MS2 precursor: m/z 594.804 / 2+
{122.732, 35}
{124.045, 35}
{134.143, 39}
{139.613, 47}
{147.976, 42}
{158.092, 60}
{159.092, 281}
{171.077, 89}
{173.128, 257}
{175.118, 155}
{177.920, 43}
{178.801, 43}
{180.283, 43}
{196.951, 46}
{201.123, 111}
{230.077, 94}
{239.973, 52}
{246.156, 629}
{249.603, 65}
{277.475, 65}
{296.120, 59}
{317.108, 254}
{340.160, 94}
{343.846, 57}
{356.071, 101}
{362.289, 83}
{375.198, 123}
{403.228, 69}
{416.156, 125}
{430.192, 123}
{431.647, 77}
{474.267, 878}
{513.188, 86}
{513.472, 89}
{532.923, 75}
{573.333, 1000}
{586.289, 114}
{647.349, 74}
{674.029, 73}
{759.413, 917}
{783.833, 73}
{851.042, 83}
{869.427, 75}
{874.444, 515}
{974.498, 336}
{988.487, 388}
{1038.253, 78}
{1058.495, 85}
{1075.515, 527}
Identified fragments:
158.092	y(1)-NH3+
159.092	imm W
173.128	a(2)+
175.118	y(1)+
201.123	b(2)+
230.077	internal-ND
246.156	y(2)+
317.108	internal-SND
375.198	y(3)+
416.156	internal-NDW
430.192	b(4)+
474.267	y(4)+
573.333	y(5)+
586.289	p-NH3++
759.413	y(6)+
874.444	y(7)+
988.487	y(8)+
1058.495	y(9)-NH3+
1075.515	y(9)+
Proposed sequence: LSNDWVVEAR
Reliability: 0.99
Bonds covered: 9 of 9
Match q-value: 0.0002
Protein match: peptidylprolyl isomerase (THSYN_28850, A0A2K8UG46)
Location: 280-289
Organism: Candidatus Thiodictyon
Order taken from the database: none

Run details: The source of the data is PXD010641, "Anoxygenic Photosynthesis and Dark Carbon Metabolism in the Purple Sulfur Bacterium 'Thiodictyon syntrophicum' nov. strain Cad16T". Sample organism: Candidatus Thiodictyon syntrophicum str. Cad16. Conditions of this sample: strain: Cad16T; genome: GCA_002813775.1; material: cells from in situ dialysis bag culture; medium: autotrophic Pfennig's medium II; setting: Lake Cadagno chemocline, in situ. The digestion used trypsin. Peptides were fragmented with HCD and the spectra were recorded on Q Exactive.